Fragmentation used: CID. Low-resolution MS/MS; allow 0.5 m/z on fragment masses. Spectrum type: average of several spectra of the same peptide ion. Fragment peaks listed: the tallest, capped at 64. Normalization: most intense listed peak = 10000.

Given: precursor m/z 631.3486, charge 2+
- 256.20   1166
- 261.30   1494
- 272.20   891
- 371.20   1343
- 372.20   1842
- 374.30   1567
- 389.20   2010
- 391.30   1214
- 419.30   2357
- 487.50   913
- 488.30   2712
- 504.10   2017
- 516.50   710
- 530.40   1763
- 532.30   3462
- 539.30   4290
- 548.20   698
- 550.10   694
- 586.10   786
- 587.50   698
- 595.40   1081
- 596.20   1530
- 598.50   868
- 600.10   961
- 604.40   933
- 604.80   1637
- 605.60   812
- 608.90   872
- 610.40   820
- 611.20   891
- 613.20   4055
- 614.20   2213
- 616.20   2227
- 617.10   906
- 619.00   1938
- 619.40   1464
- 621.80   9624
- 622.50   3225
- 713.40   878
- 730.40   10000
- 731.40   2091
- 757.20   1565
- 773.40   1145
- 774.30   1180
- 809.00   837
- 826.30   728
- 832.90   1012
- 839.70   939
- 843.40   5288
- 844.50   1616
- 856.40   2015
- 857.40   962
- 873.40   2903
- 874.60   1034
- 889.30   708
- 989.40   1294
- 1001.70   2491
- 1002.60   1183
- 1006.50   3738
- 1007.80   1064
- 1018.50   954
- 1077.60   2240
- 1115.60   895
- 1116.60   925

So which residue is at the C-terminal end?
Lysine [K].

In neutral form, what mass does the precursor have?
Neutral mass: 1260.683 Da; formula: (m/z − 1.00728) × 2.

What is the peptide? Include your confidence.
ALAYINQVQNK [0.99]

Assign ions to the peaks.
256.20	b3
371.20	y3-H2O
372.20	y3-NH3
389.20	y3
391.30	a4
419.30	b4
488.30	y4
532.30	b5
539.30	y9(2+)
616.20	y5
617.10	y5 iso1
622.50	precursor-H2O(2+)
730.40	y6
731.40	y6 iso1
826.30	y7-NH3
843.40	y7
844.50	y7 iso1
856.40	b8-NH3
857.40	b8-NH3 iso1
873.40	b8
874.60	b8 iso1
1006.50	y8
1077.60	y9
1115.60	b10